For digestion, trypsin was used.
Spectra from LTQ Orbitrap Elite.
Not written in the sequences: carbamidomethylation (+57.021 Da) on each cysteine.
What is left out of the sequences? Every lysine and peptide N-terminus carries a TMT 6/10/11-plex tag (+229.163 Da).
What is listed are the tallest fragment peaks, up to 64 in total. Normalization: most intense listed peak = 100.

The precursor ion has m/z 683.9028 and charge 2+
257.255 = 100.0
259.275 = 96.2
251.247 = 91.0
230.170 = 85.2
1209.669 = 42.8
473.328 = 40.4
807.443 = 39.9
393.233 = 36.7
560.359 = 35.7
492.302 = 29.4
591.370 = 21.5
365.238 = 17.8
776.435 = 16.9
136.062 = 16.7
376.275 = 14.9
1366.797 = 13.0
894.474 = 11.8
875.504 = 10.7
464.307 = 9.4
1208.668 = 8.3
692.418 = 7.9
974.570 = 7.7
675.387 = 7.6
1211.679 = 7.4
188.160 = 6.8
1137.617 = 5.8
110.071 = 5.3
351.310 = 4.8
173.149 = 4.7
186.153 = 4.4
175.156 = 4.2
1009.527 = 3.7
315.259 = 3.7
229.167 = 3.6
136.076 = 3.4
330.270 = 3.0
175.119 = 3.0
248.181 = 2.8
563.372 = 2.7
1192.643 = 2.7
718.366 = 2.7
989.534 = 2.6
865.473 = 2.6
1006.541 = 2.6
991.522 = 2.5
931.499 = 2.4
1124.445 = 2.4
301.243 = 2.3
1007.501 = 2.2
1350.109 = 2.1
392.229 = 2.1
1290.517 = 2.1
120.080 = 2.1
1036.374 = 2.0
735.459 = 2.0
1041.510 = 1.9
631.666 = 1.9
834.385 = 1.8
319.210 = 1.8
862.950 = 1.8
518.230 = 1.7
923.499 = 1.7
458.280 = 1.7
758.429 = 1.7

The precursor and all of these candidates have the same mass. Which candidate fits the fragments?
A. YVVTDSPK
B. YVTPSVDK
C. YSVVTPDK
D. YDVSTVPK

Answer: A, YVVTDSPK.

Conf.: 99%
Matched peaks: y1+ (376.275), y2+ (473.328), y3+ (560.359), y4+ (675.387), y5+ (776.435), y6+ (875.504), y7+ (974.570), b1+ (393.233), b2+ (492.302), b3+ (591.370), b4+ (692.418), b5+ (807.443), b6+ (894.474), b7+ (991.522), y5-H2O+ (758.429), a1+ (365.238), a2+ (464.307), a3+ (563.372), precursor+ (1366.797), imm. Y (136.076), whole tag (230.170)